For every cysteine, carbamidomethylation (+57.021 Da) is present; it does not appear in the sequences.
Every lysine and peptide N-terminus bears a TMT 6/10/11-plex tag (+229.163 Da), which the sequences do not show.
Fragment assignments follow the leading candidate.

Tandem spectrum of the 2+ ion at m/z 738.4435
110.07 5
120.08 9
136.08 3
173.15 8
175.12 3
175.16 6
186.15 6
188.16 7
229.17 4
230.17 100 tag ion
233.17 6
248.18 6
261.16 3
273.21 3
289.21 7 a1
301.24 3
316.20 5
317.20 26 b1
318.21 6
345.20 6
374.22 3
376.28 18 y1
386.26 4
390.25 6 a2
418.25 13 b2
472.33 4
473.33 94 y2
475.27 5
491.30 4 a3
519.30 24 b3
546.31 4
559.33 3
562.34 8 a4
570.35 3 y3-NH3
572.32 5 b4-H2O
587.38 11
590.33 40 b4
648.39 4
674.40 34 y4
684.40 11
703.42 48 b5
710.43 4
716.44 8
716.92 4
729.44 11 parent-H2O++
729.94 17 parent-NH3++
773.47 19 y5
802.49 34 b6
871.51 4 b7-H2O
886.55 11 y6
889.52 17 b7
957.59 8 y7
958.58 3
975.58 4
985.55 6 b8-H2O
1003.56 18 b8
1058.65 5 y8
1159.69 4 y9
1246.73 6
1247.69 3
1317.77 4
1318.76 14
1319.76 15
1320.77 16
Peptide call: STTALVSNPK - very strong
Elemental formula: C59[13C]8H116N14[15N]2O20 | Calculated monoisotopic mass: 1474.8761 Da | Matched intensity: 73% | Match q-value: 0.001 | Source protein: Transthyretin (TTR, A0A8C0YWX6) | Residues: 137-146 | Termini: one end was not made by the enzyme

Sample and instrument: Species: Canis lupus. The sample: material: serum. The enzyme used for digestion was trypsin. Note that the instrument was Q Exactive.